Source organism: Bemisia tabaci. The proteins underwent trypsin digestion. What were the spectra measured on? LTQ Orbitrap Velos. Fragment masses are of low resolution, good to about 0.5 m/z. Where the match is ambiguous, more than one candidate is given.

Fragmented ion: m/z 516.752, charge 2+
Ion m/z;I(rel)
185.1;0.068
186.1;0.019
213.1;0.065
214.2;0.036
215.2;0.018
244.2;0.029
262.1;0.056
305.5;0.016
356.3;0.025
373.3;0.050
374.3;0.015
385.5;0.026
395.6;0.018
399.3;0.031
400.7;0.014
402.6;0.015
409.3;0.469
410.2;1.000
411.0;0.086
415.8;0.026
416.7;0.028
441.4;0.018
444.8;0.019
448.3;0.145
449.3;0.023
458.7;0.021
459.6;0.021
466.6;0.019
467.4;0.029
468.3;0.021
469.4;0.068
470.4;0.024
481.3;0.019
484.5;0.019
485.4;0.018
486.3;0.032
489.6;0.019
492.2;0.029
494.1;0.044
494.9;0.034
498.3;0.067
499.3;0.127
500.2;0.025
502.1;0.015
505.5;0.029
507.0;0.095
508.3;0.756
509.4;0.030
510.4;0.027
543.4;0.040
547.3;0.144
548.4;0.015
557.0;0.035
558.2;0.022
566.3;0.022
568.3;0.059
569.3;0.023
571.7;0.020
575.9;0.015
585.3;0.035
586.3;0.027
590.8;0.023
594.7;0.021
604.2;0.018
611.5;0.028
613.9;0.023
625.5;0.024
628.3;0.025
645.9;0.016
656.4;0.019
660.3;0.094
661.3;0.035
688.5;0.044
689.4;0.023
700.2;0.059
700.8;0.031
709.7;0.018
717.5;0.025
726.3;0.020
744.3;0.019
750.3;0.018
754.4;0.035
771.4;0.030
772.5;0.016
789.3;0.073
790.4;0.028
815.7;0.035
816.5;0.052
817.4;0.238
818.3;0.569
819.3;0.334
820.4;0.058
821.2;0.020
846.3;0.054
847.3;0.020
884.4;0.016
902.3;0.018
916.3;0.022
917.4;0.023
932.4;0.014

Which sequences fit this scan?
WGELVGEDK
Match probability: 99%
Competing matches: nothing close

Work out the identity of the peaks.
262.1 y2 | 448.3 y4 | 547.3 y5 | 660.3 y6 | 789.3 y7 | 846.3 y8 | 486.3 b4 | 585.3 b5 | 449.3 y4 M+1 | 548.4 y5 M+1 | 661.3 y6 M+1 | 790.4 y7 M+1 | 847.3 y8 M+1

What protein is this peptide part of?
NADH dehydrogenase [ubiquinone] 1 alpha subcomplex subunit 12 (BEMITA_LOCUS13221, A0A9P0AN83), residues 37 to 45.

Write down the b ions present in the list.
b4 and b5.